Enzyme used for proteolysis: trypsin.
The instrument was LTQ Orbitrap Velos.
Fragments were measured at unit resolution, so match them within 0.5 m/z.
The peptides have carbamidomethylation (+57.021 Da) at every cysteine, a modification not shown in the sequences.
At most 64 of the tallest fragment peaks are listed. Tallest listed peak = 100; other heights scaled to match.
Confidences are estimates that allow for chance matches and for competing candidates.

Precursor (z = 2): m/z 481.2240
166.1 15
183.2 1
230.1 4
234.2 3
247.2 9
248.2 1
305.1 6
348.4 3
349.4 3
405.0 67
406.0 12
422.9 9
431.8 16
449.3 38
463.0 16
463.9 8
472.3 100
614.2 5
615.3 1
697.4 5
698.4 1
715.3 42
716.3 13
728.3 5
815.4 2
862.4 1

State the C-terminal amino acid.
The residue is lysine (K).

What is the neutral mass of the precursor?
It is 960.433 Da, since (m/z − 1.00728) × 2 gives that value.

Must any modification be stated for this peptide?
Yes, the peptide is modified: oxidation on M2.

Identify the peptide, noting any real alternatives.
- VM[+15.9949]TEGGHSK - 0.99

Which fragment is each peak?
b(2)-NH3 at 230.1, y(2) at 234.2, b(2) at 247.2, y(7)-H2O++ at 349.4, y(8)-H2O++ at 422.9, y(8)++ at 431.8, prec-H2O++ at 472.3, y(6) at 614.2, y(6) iso1 at 615.3, y(7)-H2O at 697.4, y(7) at 715.3, y(7) iso1 at 716.3, b(7) at 728.3, b(8) at 815.4, y(8) at 862.4